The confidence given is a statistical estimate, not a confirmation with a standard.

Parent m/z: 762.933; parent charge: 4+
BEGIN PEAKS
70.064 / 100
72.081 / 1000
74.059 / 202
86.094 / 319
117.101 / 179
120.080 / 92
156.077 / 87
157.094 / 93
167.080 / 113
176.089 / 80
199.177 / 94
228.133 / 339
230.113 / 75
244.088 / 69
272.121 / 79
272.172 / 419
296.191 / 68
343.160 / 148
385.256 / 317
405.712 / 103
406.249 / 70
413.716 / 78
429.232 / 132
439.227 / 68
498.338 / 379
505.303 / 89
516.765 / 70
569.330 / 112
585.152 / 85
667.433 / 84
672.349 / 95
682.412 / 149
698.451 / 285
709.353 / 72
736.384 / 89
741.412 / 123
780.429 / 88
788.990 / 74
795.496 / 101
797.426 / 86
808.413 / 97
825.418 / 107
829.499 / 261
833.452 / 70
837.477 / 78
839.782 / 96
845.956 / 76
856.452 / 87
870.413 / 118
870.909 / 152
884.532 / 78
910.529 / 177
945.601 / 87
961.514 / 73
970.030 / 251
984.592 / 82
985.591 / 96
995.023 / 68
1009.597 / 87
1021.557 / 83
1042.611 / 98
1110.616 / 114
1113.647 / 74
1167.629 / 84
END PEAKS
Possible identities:
1. VQDLLLLDVTPLSQGLETAGGVMTVLIPR [confident]
Modified residues: none
Elemental formula: C136H234N34O42S
Share of listed intensity explained: 61%
Cleavages seen: 16 of 28
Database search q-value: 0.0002
Protein: Heat shock 70 kDa protein (hsp70, A0A0K1P7S8)
Position in protein: 199-227
Measured neutral mass: 3047.703 Da
Peak labels:
BEGIN PEAKS
70.064 / 100 [immonium P]
72.081 / 1000 [immonium V]
74.059 / 202 [immonium T]
86.094 / 319 [immonium L/I]
117.101 / 179 [unknown]
120.080 / 92 [unknown]
156.077 / 87 [unknown]
157.094 / 93 [unknown]
167.080 / 113 [unknown]
176.089 / 80 [unknown]
199.177 / 94 [unknown]
228.133 / 339 [b2]
230.113 / 75 [int. TAG]
244.088 / 69 [unknown]
272.121 / 79 [unknown]
272.172 / 419 [y2]
296.191 / 68 [unknown]
343.160 / 148 [b3]
385.256 / 317 [y3]
405.712 / 103 [unknown]
406.249 / 70 [y7-H2O++]
413.716 / 78 [unknown]
429.232 / 132 [int. LDVT]
439.227 / 68 [b4-NH3]
498.338 / 379 [y4]
505.303 / 89 [unknown]
516.765 / 70 [unknown]
569.330 / 112 [b5]
585.152 / 85 [unknown]
667.433 / 84 [unknown]
672.349 / 95 [unknown]
682.412 / 149 [b6]
698.451 / 285 [y6]
709.353 / 72 [unknown]
736.384 / 89 [unknown]
741.412 / 123 [unknown]
780.429 / 88 [unknown]
788.990 / 74 [unknown]
795.496 / 101 [b7]
797.426 / 86 [unknown]
808.413 / 97 [unknown]
825.418 / 107 [unknown]
829.499 / 261 [y7]
833.452 / 70 [unknown]
837.477 / 78 [unknown]
839.782 / 96 [unknown]
845.956 / 76 [unknown]
856.452 / 87 [y17-NH3++]
870.413 / 118 [unknown]
870.909 / 152 [unknown]
884.532 / 78 [unknown]
910.529 / 177 [b8]
945.601 / 87 [unknown]
961.514 / 73 [y19-NH3++]
970.030 / 251 [y19++]
984.592 / 82 [unknown]
985.591 / 96 [y9]
995.023 / 68 [unknown]
1009.597 / 87 [b9]
1021.557 / 83 [unknown]
1042.611 / 98 [y10]
1110.616 / 114 [unknown]
1113.647 / 74 [y11]
1167.629 / 84 [unknown]
END PEAKS

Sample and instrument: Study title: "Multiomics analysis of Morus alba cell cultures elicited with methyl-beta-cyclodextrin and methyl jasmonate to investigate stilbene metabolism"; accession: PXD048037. Material from Morus alba was analysed. Digestion was done with trypsin. MS2 spectra: CID, acquired on 6550 iFunnel Q-TOF LC/MS.